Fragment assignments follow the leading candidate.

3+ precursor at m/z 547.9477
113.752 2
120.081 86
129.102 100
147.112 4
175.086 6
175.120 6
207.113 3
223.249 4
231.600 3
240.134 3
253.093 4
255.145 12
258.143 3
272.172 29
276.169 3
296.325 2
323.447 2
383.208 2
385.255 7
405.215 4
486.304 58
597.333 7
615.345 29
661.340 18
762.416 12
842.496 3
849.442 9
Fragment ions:
* 120.081 = immonium F
* 175.120 = y1
* 240.134 = int(KE-H2O)
* 255.145 = y2-NH3
* 258.143 = int(KE)
* 272.172 = y2
* 276.169 = b2
* 385.255 = y3
* 405.215 = b3
* 486.304 = y4
* 597.333 = y5-H2O
* 615.345 = y5
* 762.416 = y6
* 849.442 = y7
Likeliest peptide: FKEKEMSFETIPR
Reliability: very high, 98%
Other candidates: n/a
Mods: none; Chemical formula: C74H116N18O22S; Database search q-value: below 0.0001; Taxon: Nitrososphaera viennensis

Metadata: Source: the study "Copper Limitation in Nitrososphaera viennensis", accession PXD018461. The sample was sourced from Nitrososphaera viennensis EN76. Sample details: strain: EN76; material: cells; treatment: copper limitation (TETA chelator); time: 13 days; extract: TRIzol protein extract. Digested with trypsin. MS used: Q Exactive Plus. The software merged each recognised isotope cluster into one peak at charge 1.